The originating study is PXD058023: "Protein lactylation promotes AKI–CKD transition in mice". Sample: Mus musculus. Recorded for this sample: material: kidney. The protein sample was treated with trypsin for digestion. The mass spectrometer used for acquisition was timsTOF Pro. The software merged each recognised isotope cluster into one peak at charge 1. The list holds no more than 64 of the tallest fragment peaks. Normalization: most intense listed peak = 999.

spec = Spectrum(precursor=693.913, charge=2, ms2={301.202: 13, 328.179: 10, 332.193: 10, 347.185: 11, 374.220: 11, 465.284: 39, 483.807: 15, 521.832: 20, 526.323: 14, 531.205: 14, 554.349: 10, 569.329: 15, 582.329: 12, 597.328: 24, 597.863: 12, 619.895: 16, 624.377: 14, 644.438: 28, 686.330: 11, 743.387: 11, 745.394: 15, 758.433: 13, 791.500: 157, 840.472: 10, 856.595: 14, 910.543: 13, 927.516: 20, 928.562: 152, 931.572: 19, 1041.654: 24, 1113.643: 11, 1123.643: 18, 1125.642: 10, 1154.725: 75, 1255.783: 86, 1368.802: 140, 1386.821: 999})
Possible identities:
1. MTLLHFIALTVK (confidence 0.99)
Modifications: none; Stretches of unproven order: I7-A8, L9-K12
Peak assignments: TLLH internal 465.284, y6 644.438, b6 743.387, y7 791.500, y8-H2O 910.543, b8 927.516, y8 928.562, y9 1041.654, b10-H2O 1123.643, y10 1154.725, y11 1255.783, precursor 1386.821